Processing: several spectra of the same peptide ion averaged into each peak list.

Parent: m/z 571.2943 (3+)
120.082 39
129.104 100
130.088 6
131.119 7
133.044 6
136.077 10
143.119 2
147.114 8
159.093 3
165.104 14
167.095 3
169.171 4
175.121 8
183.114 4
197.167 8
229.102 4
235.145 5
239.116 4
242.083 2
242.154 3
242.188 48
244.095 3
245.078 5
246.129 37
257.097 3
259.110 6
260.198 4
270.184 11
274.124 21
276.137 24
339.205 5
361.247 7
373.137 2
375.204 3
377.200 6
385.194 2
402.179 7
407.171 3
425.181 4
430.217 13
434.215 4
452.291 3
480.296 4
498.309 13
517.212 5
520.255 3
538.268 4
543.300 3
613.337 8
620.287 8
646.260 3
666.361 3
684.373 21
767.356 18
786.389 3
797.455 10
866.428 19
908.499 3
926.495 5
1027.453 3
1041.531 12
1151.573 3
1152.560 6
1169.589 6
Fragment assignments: 129.104: a1, 130.088: y1-NH3, 133.044: immonium C(cam), 147.114: y1, 239.116: HT internal, 242.154: LQ internal, 242.188: a2, 244.095: QD internal, 245.078: DE internal, 246.129: LC(cam)-CO internal, 260.198: y2, 270.184: b2, 274.124: LC(cam) internal, 361.247: y3, 373.137: QDE internal, 402.179: C(cam)LQ internal, 425.181: ADHT internal, 430.217: b3, 480.296: y4-H2O, 498.309: y4, 517.212: C(cam)LQD internal, 543.300: b4, 613.337: y5, 666.361: y6-H2O, 684.373: y6, 786.389: b6, 797.455: y7, 908.499: y8-H2O, 926.495: y8, 1041.531: y9, 1151.573: y10-H2O, 1152.560: y10-NH3, 1169.589: y10
Candidate sequences:
1. (cam)-VLC(cam)LQDEIADHTLK | confident
Explained intensity: 63%; From protein: Bifunctional protein PutA (putA, P09546); Residues: 922-935; Order not shown by the fragments: V1-L2

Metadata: In terms of species, the sample is from Escherichia coli. Fragmentation was carried out by HCD.